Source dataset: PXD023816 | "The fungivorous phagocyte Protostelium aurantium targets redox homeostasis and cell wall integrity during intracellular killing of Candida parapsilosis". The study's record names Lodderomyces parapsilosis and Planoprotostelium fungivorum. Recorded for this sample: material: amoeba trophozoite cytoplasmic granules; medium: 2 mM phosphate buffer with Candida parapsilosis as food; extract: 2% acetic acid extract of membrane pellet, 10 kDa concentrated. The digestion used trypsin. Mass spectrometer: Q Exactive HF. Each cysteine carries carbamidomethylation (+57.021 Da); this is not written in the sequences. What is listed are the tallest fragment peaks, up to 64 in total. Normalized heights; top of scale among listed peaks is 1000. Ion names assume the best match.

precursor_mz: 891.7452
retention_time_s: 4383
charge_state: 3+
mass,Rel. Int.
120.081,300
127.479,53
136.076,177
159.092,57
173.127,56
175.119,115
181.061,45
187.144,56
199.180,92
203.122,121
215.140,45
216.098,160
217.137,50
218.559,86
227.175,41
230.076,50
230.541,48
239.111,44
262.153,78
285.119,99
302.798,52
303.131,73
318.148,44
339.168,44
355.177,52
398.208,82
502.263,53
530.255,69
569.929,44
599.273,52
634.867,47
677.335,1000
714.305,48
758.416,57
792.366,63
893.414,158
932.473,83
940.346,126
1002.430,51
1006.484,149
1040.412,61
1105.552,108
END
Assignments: 175.119 is y1+ +R | 677.335 is y5+ | 339.168 is y5++ | 792.366 is y6+ +D | 893.414 is y7+ +T | 1006.484 is y8+ +I | 1105.552 is y9+ +V | 216.098 is b2+ +SQ | 303.131 is b3+ +S | 530.255 is b5+ +LN | 285.119 is b3-H2O+ | 398.208 is b4-H2O+ | 502.263 is a5+ | 187.144 is int. IT-CO | 215.140 is int. IT | 120.081 is imm F | 136.076 is imm Y
Ranking:
- SQSLNPDGTCFFDVVITDPYQNR (90%)
Modifications: only the fixed ones
Theoretical neutral mass: 2672.2177 Da
Precursor mass error: -1.5 ppm
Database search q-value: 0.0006
Source protein: Membrane-anchored cell surface protein (PROFUN_13297, A0A2P6N4Q1)
Residues: 1407-1429
Protein's organism: Planoprotostelium fungivorum
Neutral mass: 2672.214 Da
Stretches of unproven order: S1-Q2, L4-N5, P6-V14, P19-N22